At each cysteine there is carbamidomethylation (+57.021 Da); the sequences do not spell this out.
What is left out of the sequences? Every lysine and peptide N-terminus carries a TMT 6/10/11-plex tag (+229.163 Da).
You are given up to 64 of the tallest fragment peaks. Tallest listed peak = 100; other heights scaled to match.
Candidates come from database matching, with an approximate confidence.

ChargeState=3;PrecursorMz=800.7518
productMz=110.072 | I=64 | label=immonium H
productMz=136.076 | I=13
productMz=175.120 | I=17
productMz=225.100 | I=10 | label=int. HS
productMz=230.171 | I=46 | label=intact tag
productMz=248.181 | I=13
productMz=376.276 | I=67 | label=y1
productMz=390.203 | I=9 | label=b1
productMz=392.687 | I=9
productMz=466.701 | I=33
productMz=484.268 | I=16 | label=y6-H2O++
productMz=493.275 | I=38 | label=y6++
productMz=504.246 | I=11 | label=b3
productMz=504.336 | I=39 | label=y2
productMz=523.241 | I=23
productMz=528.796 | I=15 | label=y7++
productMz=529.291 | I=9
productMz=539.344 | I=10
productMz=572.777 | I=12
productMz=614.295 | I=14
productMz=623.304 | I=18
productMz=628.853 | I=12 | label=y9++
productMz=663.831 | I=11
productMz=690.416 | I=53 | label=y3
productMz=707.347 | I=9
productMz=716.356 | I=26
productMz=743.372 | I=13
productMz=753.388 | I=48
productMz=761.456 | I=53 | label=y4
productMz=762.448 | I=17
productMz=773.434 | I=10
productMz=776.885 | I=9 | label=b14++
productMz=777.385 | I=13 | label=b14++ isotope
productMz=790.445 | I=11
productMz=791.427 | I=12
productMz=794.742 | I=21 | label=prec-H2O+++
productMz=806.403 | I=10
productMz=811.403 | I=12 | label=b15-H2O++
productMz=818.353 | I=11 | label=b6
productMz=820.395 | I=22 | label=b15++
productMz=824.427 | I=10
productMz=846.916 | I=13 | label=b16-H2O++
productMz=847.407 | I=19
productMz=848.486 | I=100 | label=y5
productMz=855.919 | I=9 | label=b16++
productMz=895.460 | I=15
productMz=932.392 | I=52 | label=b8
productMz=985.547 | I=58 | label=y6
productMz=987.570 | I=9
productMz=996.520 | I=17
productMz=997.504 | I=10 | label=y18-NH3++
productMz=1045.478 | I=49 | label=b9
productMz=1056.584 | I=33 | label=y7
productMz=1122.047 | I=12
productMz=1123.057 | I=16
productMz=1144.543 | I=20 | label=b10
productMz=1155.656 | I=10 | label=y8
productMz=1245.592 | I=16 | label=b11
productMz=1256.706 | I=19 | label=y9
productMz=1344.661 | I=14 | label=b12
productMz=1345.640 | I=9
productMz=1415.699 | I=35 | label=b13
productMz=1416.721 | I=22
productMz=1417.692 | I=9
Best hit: CGGPGCGGLVTVAHSAWQK
Est. probability: 99%
Chemical formula: C98[13C]8H168N28[15N]2O29S2
Calculated monoisotopic mass: 2399.2244 Da
Cleavages seen: 14 of 18
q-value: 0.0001
Protein match: Laminin subunit beta-1 (Lamb1, A0A8I5ZQ25)
Location: 1473-1491
Organism: Rattus norvegicus

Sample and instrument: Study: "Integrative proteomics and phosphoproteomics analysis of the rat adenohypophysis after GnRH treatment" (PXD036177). The origin of the sample is Rattus norvegicus. The sample: material: adenohypophysis; multiplexed conditions: negative control and GnRH (gonadorelin) treated. Cleaved with trypsin. Spectra were recorded on Q Exactive HF using HCD fragmentation.